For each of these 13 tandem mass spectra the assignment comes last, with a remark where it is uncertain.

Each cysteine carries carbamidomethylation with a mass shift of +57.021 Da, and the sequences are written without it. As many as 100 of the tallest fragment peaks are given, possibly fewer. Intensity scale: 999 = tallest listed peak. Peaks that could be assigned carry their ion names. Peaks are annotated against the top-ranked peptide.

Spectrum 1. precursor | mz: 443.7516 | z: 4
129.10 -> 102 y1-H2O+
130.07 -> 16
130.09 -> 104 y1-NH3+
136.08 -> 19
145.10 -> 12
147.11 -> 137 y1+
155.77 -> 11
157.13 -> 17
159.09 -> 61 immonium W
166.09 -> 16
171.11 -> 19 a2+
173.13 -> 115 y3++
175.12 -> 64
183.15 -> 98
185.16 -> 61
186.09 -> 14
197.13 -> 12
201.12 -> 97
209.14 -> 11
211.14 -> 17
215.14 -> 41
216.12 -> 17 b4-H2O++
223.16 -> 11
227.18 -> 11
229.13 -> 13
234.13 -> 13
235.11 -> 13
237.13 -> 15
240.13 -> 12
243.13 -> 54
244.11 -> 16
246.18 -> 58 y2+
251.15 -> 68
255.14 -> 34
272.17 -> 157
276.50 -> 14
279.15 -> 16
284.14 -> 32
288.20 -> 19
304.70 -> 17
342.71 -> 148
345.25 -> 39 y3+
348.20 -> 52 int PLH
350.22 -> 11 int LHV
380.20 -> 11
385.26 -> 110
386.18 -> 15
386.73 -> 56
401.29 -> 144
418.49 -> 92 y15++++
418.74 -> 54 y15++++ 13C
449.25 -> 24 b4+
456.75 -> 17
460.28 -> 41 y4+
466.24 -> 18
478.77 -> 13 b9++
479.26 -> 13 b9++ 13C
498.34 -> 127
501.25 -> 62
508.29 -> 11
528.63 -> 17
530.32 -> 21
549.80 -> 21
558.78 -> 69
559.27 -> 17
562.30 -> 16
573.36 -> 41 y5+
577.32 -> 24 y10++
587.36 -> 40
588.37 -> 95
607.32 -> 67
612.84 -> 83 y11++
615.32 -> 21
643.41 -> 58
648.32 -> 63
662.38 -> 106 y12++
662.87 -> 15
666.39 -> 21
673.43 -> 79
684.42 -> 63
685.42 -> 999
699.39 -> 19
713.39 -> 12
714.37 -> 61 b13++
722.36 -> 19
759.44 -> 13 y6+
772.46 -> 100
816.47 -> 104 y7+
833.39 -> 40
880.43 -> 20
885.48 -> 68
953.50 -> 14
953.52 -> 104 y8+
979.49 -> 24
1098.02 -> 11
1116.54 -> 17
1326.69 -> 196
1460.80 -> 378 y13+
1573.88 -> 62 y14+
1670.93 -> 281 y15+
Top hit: TPLHVASLHGWIDVVK, high
Precursor mass error: -0.4 ppm | Protein: Serine/threonine-protein kinase VIK (VIK, Q9XI87) | Taxon: Arabidopsis thaliana

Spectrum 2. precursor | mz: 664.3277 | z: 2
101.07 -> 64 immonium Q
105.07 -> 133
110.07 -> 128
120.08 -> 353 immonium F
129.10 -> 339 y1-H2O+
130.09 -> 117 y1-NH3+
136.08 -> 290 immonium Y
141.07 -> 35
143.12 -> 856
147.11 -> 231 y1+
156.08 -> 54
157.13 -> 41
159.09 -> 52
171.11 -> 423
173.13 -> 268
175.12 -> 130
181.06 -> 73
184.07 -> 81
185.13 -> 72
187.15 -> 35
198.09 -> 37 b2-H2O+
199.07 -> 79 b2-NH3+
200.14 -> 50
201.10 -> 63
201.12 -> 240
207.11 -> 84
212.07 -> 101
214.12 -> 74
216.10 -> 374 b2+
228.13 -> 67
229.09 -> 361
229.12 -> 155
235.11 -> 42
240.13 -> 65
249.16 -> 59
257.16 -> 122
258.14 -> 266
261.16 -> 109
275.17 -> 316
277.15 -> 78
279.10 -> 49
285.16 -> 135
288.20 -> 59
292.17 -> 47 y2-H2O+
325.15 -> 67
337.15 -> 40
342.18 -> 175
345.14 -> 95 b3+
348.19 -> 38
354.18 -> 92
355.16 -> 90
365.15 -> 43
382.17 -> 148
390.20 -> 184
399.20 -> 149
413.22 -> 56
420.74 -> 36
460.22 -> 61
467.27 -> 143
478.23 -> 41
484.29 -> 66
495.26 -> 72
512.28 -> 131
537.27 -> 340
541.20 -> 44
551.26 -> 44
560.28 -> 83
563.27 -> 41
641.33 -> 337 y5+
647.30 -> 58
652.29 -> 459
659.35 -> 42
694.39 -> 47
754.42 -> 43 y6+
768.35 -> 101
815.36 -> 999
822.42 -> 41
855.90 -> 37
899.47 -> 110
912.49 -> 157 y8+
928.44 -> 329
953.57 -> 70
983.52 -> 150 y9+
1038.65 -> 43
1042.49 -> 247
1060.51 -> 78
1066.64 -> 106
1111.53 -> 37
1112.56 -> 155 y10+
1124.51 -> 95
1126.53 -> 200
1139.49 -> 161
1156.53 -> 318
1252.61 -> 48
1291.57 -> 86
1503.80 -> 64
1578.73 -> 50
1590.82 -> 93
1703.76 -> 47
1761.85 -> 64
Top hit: SQEAGTIPSFYK, fairly high
Precursor mass error: -3.6 ppm
Likely interfering peptide: AVNNLYDFDQK (2+), giving b2+ 171.11, y2+ 275.17, b3+ 285.16, y3+ 390.20, b4+ 399.20, b5+ 512.28, y4+ 537.27, y5+ 652.29, y6+ 815.36, y7+ 928.44, y8+ 1042.49, y9+ 1156.53

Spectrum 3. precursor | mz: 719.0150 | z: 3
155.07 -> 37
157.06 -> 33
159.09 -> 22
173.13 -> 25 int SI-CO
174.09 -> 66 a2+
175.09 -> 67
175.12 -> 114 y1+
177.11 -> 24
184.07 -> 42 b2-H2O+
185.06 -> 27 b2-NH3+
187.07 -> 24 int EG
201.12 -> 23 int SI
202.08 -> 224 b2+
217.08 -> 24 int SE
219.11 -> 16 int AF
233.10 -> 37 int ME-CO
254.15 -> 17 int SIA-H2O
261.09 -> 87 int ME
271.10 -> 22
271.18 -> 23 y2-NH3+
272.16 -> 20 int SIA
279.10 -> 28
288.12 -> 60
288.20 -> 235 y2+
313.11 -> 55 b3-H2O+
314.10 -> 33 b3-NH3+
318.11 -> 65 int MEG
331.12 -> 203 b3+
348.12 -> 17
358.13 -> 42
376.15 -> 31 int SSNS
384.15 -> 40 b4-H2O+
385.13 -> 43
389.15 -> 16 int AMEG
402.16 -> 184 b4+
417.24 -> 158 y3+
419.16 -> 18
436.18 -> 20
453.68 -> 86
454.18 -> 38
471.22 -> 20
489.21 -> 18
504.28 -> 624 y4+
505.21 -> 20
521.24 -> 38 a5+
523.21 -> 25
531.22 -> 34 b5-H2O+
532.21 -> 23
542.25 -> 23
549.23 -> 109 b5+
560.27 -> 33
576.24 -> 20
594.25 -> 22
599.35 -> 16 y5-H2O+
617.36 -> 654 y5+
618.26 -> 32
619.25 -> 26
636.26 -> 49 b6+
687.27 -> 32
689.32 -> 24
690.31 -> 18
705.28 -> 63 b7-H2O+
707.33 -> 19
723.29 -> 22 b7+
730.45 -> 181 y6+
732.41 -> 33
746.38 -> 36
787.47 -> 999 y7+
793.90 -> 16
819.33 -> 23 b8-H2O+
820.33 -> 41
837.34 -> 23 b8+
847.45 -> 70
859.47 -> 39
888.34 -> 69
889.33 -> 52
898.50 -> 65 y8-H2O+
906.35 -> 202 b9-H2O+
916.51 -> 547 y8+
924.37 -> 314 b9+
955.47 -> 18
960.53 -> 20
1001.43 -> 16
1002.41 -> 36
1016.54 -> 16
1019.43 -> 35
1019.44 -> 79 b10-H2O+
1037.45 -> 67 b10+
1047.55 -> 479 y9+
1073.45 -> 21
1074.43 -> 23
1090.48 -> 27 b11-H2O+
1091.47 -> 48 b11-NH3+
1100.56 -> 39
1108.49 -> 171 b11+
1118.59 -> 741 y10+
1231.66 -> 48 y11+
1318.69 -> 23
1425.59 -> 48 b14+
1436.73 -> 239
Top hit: NSEAFSSNSIAMEGILSELR, high
Precursor mass error: -1.4 ppm

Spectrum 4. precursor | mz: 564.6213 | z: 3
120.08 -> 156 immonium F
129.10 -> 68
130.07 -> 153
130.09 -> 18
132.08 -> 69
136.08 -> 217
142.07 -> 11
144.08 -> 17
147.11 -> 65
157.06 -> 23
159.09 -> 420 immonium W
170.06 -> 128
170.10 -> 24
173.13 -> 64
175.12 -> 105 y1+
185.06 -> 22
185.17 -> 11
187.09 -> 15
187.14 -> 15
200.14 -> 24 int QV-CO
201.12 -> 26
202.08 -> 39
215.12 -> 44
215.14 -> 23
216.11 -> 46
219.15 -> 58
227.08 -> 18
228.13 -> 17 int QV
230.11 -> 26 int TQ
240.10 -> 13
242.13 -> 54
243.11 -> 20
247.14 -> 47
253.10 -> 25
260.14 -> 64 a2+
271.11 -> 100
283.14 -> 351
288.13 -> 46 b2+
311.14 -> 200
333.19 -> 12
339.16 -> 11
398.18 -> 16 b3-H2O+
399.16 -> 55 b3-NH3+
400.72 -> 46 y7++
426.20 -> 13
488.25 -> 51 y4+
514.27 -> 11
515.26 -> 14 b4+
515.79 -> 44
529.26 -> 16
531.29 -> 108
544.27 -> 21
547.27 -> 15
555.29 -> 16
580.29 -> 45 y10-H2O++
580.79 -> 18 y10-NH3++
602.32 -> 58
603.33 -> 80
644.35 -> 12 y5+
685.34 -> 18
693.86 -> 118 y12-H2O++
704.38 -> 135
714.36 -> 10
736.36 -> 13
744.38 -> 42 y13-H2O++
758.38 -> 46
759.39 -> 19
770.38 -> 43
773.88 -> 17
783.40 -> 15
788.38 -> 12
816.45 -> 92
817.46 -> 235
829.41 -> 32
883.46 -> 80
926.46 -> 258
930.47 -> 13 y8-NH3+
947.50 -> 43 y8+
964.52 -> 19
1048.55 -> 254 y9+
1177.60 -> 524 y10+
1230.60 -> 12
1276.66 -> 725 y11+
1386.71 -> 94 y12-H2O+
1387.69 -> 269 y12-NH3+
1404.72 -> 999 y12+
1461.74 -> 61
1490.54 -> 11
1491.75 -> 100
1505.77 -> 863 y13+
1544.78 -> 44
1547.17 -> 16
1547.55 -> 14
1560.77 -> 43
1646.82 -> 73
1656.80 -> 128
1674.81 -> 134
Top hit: WTQVETFGVRPSER, high
Precursor mass error: -0.4 ppm

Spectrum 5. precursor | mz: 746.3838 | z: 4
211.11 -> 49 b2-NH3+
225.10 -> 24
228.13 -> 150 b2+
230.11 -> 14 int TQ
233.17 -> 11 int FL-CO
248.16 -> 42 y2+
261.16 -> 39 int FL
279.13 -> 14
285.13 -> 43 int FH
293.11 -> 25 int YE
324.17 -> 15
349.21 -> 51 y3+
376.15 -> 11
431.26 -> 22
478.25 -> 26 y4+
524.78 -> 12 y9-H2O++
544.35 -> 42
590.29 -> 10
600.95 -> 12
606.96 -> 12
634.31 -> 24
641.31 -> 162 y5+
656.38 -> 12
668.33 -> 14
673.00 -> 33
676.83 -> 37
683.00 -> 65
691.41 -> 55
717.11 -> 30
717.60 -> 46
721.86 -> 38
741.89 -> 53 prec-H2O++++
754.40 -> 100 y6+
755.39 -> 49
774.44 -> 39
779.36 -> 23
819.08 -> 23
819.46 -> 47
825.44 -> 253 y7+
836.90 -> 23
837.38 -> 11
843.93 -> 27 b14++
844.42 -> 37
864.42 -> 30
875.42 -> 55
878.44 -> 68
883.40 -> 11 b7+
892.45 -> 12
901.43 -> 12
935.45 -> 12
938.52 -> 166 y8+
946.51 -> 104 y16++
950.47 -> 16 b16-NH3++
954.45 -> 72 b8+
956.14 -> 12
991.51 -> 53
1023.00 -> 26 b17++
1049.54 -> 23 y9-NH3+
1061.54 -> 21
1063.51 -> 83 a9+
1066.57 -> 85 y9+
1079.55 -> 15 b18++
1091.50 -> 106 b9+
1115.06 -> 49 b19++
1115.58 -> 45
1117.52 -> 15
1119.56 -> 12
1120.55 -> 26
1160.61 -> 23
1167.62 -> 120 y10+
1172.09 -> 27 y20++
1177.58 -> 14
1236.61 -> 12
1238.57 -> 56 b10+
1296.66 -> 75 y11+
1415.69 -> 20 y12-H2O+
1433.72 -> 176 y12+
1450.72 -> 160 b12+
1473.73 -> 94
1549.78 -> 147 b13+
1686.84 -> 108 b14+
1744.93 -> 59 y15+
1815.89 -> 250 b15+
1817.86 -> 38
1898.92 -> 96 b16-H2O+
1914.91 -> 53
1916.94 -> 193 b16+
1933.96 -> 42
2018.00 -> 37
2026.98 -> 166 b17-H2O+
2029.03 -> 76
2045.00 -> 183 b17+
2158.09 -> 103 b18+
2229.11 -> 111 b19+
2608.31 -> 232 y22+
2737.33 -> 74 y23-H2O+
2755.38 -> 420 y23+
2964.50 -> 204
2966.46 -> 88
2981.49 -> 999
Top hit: VQFHQDQAHFLVVHETQLAIYETTK, high
Precursor mass error: +0.9 ppm

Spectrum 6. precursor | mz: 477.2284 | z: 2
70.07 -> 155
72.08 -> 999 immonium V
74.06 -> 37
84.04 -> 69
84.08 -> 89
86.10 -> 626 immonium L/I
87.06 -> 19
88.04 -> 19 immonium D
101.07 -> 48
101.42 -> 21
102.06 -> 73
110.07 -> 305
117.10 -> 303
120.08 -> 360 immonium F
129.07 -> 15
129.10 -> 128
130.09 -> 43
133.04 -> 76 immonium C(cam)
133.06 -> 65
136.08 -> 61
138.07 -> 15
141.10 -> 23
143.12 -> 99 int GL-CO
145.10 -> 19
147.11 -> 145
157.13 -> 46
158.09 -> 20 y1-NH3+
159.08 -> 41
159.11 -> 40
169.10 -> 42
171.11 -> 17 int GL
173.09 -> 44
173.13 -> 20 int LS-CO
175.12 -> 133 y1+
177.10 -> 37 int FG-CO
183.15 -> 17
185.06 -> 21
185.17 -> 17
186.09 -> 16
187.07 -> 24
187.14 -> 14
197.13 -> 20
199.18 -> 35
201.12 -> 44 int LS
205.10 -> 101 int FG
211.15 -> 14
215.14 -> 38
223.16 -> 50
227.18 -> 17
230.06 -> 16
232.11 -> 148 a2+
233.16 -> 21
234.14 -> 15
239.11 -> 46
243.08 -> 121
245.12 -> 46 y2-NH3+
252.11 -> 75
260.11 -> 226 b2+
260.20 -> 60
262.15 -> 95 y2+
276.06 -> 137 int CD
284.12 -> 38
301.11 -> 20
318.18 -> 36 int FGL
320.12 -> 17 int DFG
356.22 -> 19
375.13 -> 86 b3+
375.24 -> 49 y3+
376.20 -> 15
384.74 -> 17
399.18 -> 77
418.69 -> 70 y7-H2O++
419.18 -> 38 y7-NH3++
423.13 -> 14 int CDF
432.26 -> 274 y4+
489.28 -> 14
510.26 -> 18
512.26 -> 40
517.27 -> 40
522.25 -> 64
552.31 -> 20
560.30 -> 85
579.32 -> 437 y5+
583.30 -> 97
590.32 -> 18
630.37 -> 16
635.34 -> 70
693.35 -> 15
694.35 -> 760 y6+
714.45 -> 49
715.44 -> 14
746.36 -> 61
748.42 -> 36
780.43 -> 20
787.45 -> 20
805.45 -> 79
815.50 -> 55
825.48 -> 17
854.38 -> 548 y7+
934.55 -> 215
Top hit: VCDFGLSR, high
Precursor mass error: -1.5 ppm

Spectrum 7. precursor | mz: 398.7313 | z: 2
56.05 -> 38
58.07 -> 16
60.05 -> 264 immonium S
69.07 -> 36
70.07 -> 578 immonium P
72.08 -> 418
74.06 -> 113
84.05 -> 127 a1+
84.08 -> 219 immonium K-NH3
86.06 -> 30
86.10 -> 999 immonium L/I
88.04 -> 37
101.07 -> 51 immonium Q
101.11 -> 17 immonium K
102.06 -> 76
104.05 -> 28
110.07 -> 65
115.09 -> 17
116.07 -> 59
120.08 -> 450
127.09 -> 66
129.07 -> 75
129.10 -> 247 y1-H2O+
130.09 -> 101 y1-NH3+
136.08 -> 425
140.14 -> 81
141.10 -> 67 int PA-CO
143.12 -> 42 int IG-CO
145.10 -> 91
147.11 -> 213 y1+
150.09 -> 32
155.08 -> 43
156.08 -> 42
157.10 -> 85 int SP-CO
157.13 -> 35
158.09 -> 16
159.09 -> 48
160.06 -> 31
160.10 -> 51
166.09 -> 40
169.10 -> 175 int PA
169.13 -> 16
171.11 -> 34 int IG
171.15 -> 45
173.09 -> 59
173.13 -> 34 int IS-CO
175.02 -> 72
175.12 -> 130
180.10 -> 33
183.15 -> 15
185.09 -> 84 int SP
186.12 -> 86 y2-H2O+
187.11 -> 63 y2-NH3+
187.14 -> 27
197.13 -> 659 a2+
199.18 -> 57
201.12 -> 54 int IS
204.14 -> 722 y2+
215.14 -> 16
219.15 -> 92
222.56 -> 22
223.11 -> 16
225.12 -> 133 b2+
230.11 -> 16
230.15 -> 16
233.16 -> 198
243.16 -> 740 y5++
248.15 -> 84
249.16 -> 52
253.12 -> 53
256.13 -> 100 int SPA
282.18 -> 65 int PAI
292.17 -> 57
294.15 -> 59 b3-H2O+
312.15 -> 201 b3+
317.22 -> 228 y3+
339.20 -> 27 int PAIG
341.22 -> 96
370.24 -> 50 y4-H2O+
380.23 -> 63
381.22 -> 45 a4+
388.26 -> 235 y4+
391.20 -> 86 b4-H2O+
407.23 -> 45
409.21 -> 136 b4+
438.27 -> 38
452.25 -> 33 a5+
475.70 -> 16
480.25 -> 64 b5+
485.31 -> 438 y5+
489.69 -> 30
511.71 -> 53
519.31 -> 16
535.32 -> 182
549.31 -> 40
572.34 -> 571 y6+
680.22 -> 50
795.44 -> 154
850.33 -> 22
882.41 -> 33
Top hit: (pyro)-QISPAIGK, high
Precursor mass error: -1.3 ppm

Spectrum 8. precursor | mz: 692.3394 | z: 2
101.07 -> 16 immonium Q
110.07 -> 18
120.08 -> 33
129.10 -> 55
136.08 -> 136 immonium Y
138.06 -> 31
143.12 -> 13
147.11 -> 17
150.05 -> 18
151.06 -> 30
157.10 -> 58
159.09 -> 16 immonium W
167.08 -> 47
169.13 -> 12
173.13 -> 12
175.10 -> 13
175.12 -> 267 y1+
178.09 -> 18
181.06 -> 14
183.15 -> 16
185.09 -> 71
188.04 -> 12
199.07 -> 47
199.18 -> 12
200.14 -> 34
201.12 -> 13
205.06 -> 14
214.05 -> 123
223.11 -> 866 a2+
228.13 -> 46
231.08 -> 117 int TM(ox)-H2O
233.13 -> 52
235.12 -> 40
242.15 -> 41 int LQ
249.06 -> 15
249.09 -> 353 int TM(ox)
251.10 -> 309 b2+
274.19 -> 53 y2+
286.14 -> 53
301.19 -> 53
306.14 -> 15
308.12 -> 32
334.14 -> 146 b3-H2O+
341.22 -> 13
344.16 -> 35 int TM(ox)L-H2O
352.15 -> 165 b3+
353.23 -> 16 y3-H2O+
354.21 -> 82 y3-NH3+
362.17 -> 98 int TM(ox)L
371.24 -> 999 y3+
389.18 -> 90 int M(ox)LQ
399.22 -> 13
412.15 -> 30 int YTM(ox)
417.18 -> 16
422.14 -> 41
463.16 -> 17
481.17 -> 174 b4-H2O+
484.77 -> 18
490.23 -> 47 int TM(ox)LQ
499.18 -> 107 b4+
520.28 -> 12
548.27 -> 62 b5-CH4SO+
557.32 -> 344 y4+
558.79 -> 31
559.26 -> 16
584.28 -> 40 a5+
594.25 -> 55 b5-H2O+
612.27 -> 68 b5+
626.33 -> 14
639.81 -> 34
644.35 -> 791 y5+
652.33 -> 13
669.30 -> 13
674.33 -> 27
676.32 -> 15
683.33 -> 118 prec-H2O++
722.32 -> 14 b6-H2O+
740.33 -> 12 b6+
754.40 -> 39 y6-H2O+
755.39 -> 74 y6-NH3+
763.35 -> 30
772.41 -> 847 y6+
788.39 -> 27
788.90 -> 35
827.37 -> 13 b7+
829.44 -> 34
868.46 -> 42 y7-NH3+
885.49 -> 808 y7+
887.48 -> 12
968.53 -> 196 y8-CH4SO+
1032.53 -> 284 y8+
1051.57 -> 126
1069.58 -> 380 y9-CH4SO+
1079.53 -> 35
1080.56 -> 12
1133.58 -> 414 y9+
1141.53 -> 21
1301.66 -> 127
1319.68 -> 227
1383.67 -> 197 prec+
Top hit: SYTM(ox)LQSWPVR, high
Precursor mass error: -0.7 ppm

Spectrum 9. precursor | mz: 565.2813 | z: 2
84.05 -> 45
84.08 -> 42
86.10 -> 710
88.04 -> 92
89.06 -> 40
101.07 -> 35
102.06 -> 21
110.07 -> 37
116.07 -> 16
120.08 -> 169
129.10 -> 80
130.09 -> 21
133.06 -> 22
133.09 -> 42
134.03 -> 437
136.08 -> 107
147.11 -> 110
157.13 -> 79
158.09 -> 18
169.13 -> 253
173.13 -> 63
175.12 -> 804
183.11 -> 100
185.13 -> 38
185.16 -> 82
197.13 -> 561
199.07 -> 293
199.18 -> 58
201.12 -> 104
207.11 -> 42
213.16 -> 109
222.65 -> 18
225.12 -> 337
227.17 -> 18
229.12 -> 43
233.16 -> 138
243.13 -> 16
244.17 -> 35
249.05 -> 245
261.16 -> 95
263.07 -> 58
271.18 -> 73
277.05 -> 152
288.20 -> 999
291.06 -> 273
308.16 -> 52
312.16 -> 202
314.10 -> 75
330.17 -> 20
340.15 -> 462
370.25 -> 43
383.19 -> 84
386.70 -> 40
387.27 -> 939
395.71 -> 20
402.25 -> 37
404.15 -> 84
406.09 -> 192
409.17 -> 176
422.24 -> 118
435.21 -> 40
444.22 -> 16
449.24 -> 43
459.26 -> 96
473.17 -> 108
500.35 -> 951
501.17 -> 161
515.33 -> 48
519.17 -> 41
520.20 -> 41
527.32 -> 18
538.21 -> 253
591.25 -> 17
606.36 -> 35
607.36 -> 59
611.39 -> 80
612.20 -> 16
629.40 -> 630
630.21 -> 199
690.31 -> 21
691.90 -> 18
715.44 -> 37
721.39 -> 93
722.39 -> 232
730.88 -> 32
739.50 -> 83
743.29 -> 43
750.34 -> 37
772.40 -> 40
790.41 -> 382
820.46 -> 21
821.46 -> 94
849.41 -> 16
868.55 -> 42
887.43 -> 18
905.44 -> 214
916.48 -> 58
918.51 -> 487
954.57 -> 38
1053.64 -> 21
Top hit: none found

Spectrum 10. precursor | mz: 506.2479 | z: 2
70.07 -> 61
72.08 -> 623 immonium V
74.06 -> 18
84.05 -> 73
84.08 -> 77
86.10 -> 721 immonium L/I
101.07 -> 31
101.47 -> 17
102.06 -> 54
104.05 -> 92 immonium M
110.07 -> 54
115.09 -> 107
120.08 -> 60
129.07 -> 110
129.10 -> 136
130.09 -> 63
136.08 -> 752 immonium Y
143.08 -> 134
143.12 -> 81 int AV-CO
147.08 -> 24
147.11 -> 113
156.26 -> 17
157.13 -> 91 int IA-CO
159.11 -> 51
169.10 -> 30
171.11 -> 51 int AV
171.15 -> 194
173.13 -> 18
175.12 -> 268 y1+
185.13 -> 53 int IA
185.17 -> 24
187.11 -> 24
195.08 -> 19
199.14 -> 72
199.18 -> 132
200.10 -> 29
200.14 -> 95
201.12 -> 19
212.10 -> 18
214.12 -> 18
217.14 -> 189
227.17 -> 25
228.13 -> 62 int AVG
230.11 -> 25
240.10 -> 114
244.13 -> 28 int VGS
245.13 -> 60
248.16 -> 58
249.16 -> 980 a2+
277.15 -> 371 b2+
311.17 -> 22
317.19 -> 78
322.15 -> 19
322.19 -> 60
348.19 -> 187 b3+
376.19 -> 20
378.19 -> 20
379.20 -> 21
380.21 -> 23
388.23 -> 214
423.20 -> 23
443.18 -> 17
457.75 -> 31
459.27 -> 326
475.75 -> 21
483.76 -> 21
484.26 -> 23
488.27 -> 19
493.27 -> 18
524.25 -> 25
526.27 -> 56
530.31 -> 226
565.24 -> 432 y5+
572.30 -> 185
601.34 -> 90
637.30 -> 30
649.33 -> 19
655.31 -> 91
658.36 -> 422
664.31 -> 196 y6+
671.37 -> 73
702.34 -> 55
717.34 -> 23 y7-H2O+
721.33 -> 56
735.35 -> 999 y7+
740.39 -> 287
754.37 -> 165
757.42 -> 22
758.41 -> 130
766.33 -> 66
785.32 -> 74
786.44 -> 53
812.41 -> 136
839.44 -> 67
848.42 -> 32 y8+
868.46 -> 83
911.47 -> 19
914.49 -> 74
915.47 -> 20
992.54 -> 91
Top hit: YIAVGSMDR, low

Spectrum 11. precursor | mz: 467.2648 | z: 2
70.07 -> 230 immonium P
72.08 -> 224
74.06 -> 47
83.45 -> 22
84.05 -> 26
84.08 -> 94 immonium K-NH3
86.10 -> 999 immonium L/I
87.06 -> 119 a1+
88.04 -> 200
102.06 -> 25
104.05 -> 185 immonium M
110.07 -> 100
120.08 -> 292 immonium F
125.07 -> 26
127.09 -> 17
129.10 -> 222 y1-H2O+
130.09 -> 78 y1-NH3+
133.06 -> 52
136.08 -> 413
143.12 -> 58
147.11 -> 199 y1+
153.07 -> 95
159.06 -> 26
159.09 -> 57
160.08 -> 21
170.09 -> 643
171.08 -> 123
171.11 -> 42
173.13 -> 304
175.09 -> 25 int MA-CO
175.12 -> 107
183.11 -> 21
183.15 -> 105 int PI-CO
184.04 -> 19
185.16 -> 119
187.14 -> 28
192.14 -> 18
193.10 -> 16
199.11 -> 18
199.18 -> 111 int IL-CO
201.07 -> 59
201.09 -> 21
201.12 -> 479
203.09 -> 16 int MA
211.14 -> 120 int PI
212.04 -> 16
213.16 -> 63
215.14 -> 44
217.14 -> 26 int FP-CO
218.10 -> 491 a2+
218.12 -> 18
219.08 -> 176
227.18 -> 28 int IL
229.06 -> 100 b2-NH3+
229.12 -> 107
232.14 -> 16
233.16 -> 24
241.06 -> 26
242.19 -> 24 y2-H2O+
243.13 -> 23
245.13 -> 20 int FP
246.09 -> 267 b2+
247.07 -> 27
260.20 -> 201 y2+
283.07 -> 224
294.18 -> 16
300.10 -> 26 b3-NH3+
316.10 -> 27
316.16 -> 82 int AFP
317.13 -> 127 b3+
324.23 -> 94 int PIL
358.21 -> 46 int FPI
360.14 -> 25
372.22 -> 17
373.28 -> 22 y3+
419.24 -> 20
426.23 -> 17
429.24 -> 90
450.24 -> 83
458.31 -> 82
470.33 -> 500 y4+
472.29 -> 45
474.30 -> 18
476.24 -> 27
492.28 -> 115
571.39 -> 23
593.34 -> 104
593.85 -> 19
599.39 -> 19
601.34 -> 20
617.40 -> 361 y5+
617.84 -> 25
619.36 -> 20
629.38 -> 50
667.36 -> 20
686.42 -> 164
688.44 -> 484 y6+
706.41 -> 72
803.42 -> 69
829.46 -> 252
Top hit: NMAFPILK, fairly high
Precursor mass error: -0.3 ppm

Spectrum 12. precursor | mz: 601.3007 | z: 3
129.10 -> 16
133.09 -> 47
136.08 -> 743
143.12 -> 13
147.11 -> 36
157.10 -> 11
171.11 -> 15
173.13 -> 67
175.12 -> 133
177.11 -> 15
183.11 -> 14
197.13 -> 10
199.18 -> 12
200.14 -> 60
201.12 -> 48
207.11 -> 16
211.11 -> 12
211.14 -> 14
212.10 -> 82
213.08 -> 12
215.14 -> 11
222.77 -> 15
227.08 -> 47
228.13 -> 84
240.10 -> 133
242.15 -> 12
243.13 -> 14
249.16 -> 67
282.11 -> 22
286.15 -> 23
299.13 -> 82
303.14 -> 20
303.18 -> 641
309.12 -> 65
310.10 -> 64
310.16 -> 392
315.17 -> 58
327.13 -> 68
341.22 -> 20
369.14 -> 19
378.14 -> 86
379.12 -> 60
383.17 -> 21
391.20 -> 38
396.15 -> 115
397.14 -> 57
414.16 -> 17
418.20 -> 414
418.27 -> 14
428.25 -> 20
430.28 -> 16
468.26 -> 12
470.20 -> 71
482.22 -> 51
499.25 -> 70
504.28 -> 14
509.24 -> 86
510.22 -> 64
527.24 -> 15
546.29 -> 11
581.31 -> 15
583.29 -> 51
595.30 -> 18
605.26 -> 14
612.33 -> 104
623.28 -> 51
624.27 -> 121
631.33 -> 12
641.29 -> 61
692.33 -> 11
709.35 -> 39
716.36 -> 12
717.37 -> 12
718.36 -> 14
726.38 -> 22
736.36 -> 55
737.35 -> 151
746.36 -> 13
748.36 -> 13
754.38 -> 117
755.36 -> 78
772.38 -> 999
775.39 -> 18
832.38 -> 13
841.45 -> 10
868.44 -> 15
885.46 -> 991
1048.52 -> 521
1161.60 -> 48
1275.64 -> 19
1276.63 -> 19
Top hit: no peptide assigned

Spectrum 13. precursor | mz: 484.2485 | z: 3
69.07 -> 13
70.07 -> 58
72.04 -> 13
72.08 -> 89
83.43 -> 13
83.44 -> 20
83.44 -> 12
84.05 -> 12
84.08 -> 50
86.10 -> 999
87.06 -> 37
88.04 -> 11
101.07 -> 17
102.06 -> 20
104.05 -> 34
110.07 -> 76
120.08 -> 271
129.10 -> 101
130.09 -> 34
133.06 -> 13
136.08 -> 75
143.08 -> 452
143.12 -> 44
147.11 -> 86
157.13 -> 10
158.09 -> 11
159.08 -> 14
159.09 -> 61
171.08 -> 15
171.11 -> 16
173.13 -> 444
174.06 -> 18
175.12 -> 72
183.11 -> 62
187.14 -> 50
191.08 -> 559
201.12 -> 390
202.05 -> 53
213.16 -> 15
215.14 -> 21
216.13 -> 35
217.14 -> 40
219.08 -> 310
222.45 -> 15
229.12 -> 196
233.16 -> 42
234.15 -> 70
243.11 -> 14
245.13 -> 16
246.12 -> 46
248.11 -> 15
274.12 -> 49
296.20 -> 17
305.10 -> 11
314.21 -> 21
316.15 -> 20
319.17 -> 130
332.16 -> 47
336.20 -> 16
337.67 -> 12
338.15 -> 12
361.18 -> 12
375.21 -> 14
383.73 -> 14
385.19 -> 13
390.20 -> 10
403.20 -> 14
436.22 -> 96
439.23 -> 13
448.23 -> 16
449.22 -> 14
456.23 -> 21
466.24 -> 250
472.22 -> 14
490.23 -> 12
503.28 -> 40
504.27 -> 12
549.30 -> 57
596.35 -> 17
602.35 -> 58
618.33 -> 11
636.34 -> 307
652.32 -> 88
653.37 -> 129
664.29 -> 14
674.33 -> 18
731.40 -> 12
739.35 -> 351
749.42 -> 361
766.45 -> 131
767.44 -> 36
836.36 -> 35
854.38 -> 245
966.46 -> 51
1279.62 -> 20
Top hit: no confident match

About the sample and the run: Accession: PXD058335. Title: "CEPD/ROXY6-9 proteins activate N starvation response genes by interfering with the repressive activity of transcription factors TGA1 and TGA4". The sample was obtained from Arabidopsis thaliana. Roots labeled with 150 µM biotin for 1 h; streptavidin bead enrichment of biotinylated proteins, SDS-PAGE in-gel trypsin digest, C18 StageTip cleanup; nanoLC-MS/MS on Q Exactive HF, DDA top10 HCD. Digest: trypsin. The mass spectrometer used for acquisition was Q Exactive HF. Fragment m/z values are singly charged equivalents where a charge could be assigned, and as recorded otherwise.